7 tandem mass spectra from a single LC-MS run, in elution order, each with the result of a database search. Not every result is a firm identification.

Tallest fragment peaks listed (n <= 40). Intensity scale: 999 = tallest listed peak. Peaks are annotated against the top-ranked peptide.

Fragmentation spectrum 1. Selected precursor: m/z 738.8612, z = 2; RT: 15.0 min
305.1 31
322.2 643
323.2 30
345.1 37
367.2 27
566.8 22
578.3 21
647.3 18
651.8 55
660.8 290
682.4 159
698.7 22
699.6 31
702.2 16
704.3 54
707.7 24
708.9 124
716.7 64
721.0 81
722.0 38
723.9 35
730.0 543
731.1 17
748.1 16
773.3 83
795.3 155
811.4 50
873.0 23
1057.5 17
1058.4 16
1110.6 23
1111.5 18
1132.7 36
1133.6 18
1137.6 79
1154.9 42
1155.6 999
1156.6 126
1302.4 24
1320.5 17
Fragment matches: [(305.1, "y_2-NH3"), (322.2, "y_2"), (345.1, "b_1"), (566.8, "y_10 2+"), (682.4, "y_6"), (730.0, "p-H2O 2+"), (795.3, "b_5"), (1132.7, "y_10"), (1133.6, "y_10 M+1"), (1137.6, "b_9-H2O"), (1155.6, "b_9"), (1156.6, "b_9 M+1"), (1302.4, "b_10")]
First choice: [+229.1629]-DIISDTSGDFR with a sodium ion in place of a proton (+21.982 Da); the site is not settled
P(correct): 35%
Measured neutral mass: 1475.708 Da

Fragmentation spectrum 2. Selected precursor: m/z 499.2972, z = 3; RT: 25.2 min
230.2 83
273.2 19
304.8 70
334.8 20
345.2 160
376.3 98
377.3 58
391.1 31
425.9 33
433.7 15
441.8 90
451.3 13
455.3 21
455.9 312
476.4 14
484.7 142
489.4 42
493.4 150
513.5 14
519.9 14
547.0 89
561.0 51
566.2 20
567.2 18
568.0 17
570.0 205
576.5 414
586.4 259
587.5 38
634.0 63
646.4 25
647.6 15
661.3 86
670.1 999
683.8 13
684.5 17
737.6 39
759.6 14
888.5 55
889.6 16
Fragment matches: [(345.2, "b_1"), (376.3, "y_1"), (425.9, "y_5 2+"), (455.9, "b_6 2+"), (489.4, "y_2"), (493.4, "p-H2O 3+"), (561.0, "b_8 2+"), (576.5, "y_8 2+"), (586.4, "y_3"), (587.5, "y_3 M+1"), (646.4, "b_4"), (737.6, "y_4")]
First choice: [+229.1629]-DLSTIEPLK[+229.1629] plus a sodium ion in place of a proton (+21.982 Da), site not determined
P(correct): 85%
Measured neutral mass: 1494.870 Da

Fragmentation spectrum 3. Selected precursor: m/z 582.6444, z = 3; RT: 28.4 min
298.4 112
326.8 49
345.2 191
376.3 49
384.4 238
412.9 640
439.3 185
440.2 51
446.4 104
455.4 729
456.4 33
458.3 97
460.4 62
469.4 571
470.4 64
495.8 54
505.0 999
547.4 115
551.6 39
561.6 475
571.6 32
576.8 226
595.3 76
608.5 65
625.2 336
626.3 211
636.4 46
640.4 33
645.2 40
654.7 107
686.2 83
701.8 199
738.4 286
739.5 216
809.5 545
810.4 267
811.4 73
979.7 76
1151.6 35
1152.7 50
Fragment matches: [(298.4, "b_3 2+"), (326.8, "b_4 2+"), (345.2, "b_1"), (384.4, "b_5 2+"), (412.9, "b_6 2+"), (439.3, "y_3"), (458.3, "b_2"), (460.4, "b_7-H2O 2+"), (469.4, "b_7 2+"), (495.8, "b_8-H2O 2+"), (505.0, "b_8 2+"), (561.6, "b_9 2+"), (595.3, "b_3"), (625.2, "y_4"), (654.7, "b_10 2+"), (701.8, "y_12 2+"), (738.4, "y_5"), (809.5, "y_6"), (810.4, "y_6 M+1"), (979.7, "y_8"), (1151.6, "y_10")]
First choice: [+229.1629]-N[+0.9840]LHGDGIALWYTR
P(correct): 98%
Intensity explained: 71%
Organism: Homo sapiens
Measured neutral mass: 1744.911 Da
Residues whose order the peaks leave open: Y11-R13

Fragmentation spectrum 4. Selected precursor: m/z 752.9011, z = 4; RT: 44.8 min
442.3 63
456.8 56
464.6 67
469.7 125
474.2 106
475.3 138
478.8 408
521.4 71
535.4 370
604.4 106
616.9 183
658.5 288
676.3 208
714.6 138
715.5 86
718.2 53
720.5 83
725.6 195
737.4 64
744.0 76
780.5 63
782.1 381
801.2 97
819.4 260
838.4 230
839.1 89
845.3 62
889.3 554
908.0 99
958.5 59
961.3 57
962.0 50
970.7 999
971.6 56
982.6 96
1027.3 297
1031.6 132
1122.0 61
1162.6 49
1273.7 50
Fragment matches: [(442.3, "b_2"), (475.3, "y_2"), (478.8, "b_6 2+"), (535.4, "b_7 2+"), (604.4, "y_3"), (616.9, "b_8 2+"), (676.3, "y_9 2+ or b_15 3+"), (714.6, "b_16 3+"), (718.2, "b_4"), (725.6, "y_10 2+"), (780.5, "b_11 2+"), (782.1, "y_11 2+"), (801.2, "b_5-H2O"), (819.4, "b_5"), (838.4, "y_12 2+"), (889.3, "y_13 2+"), (908.0, "b_13 2+"), (970.7, "y_14 2+"), (982.6, "y_6"), (1027.3, "y_15 2+"), (1122.0, "b_17 2+")]
First choice: [+229.1629]-D[-18.0106]DEFTHLYTLIVRPDNTYEVK[+229.1629]
P(correct): 40%
Lower-ranked matches: [+229.1629]-DD[-18.0106]EFTHLYTLIVRPDNTYEVK[+229.1629] - 40%; [+229.1629]-DDE[-18.0106]FTHLYTLIVRPDNTYEVK[+229.1629] - 5%; [+229.1629]-DDEFT[-18.0106]HLYTLIVRPDNTYEVK[+229.1629] - 5%
The site of the modification is ambiguous.
Organism: Homo sapiens
Measured neutral mass: 3007.575 Da

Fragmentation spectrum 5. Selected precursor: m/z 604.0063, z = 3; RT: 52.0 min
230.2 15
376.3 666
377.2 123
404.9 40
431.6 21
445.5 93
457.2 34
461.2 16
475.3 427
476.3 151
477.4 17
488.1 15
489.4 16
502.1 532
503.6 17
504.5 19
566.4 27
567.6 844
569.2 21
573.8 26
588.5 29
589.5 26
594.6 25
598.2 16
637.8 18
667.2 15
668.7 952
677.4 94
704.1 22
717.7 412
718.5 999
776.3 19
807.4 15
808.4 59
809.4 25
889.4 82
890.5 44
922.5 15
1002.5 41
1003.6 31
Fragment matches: [(376.3, "y_1"), (377.2, "y_1 M+1"), (404.9, "y_5 2+"), (445.5, "b_6 2+"), (457.2, "y_2-H2O"), (475.3, "y_2"), (476.3, "y_2 M+1"), (502.1, "b_7 2+"), (567.6, "b_8 2+"), (668.7, "b_10 2+"), (677.4, "y_4"), (717.7, "b_11 2+"), (776.3, "b_5"), (808.4, "y_5"), (809.4, "y_5 M+1"), (889.4, "b_6"), (890.5, "b_6 M+1"), (1002.5, "b_7"), (1003.6, "b_7 M+1")]
First choice: [+229.1629]-MATENIIMAMVK[+229.1629]
P(correct): 99%
Intensity explained: 77%
Organism: Homo sapiens
Measured neutral mass: 1808.997 Da
Residues whose order the peaks leave open: M1-N5, A9-M10

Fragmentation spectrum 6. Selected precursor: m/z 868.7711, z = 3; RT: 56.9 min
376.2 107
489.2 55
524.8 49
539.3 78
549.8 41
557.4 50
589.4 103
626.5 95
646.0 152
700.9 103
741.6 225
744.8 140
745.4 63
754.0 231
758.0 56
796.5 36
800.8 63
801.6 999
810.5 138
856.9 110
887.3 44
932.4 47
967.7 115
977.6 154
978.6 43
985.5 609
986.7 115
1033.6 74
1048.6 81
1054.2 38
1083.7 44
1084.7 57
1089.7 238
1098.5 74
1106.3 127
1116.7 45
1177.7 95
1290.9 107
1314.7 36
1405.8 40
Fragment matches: [(376.2, "y_1"), (539.3, "y_2"), (549.8, "y_7 2+"), (589.4, "b_9 2+"), (626.5, "y_3"), (646.0, "b_10 2+"), (741.6, "y_4"), (744.8, "b_12-H2O 2+"), (754.0, "b_12 2+"), (801.6, "b_13-H2O 2+"), (810.5, "b_13 2+"), (932.4, "b_15 2+"), (967.7, "y_6-H2O"), (977.6, "b_7"), (978.6, "b_7 M+1"), (985.5, "y_6"), (1033.6, "b_17 2+"), (1048.6, "b_8"), (1098.5, "y_7"), (1106.3, "b_18-H2O 2+"), (1177.7, "b_9"), (1290.9, "b_10"), (1314.7, "y_9"), (1405.8, "b_11")]
First choice: [+229.1629]-TAFDEAIAELDTLN[+0.9840]EDSYK[+229.1629]
P(correct): 95%
Intensity explained: 77%
Organism: Homo sapiens
Measured neutral mass: 2603.291 Da
Residues whose order the peaks leave open: T1-I7, N14-E15

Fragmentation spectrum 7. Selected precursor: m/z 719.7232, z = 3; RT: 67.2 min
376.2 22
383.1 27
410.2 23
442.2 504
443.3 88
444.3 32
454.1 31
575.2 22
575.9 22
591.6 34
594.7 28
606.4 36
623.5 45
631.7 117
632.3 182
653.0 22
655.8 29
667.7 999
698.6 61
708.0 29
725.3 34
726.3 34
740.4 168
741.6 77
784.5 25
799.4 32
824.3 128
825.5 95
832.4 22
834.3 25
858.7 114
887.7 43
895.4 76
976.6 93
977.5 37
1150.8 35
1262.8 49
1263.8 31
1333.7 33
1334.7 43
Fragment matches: [(442.2, "y_4"), (632.3, "b_9 2+"), (667.7, "b_10 2+"), (708.0, "b_11-H2O 2+"), (725.3, "y_7"), (740.4, "b_5"), (824.3, "y_8"), (858.7, "b_14 2+"), (895.4, "y_9"), (1333.7, "b_10")]
First choice: [+229.1629]-VNPTVFFDIAVD[-18.0106]GEPLGR
P(correct): 25%
Lower-ranked matches: [+229.1629]-VNPTVFFDIAVDGE[-18.0106]PLGR - 15%
The site of the modification is ambiguous.
Measured neutral mass: 2156.148 Da

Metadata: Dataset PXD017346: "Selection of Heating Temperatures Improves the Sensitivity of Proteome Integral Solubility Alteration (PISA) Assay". The specimen is from Homo sapiens. Sample details: material: cell line lysate. The protease used was trypsin. MS2 spectra: CID, acquired on Orbitrap Fusion. Fragment masses are of low resolution, good to about 0.5 m/z.